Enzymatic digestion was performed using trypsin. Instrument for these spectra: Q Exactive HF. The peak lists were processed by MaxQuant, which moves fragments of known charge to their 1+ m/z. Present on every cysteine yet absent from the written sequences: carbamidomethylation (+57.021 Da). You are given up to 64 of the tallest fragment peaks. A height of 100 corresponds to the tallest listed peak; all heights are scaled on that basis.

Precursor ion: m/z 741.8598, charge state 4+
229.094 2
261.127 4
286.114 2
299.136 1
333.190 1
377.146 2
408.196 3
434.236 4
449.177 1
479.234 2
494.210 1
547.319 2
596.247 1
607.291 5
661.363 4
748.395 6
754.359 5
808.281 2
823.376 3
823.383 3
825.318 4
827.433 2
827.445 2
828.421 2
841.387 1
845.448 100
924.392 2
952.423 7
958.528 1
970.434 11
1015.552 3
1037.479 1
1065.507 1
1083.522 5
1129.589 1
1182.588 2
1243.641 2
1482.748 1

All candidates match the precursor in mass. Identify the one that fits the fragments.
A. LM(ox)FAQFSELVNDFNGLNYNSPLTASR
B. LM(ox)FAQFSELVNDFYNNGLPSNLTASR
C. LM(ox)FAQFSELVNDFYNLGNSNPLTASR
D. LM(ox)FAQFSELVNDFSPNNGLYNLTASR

Chosen: B (LM(ox)FAQFSELVNDFYNNGLPSNLTASR).

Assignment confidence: secure
Peaks accounted for:
333.190  y3
434.236  y4
547.319  y5
661.363  y6
748.395  y7
845.448  y8
958.528  y9
1015.552  y10
1129.589  y11
1243.641  y12
261.127  b2
408.196  b3
479.234  b4
607.291  b5
754.359  b6
841.387  b7
970.434  b8
1083.522  b9
1182.588  b10
827.433  y8-H2O
828.421  y8-NH3
823.383  b7-H2O
952.423  b8-H2O
1065.507  b9-H2O
229.094  internal-NN
286.114  internal-NNG
299.136  internal-PSN
377.146  internal-NDF
449.177  internal-YNNG
494.210  internal-M(ox)FAQ